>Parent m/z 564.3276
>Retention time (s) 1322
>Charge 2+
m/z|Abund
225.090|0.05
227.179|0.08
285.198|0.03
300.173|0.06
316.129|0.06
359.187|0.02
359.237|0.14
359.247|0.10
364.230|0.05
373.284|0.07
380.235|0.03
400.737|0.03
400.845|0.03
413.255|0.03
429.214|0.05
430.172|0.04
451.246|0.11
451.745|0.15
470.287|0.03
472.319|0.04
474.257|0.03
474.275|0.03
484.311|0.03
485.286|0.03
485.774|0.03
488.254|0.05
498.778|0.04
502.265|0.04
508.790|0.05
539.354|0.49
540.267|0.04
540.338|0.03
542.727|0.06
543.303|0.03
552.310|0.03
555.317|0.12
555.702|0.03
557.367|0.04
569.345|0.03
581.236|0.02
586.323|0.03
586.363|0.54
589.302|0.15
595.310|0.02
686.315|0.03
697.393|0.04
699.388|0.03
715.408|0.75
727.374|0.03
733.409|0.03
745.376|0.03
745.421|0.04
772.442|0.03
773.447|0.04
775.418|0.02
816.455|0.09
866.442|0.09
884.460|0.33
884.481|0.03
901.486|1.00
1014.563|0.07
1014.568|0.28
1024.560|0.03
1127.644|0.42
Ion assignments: y3 359.237 | y4 472.319 | y5 586.363 | y6 715.408 | y7 901.486 | y7++ 451.246 | y8 1014.568 | b3 413.255 | y5-NH3 569.345 | y6-H2O 697.393 | y7-NH3 884.460 | y8-H2O++ 498.778 | precursor-H2O++ 555.317 | precursor 1127.644 | internal-WE 316.129 | internal-LWE 429.214 | internal-WEN 430.172
Proposed peptide: LLWENIALR - 45% or LLWENIAIR - 45%
Leucine and isoleucine cannot be told apart here.
Neutral mass: 1126.641 Da

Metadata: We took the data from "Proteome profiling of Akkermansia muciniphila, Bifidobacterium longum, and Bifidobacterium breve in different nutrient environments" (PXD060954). Sample organism: Akkermansia muciniphila ATCC BAA-835. Experimental condition: strain: ATCC BAA-835; treatment: monoculture; medium: BHI base medium; material: cell pellet; time: 24 h. Proteolysis was carried out with trypsin. Instrument for these spectra: timsTOF Pro.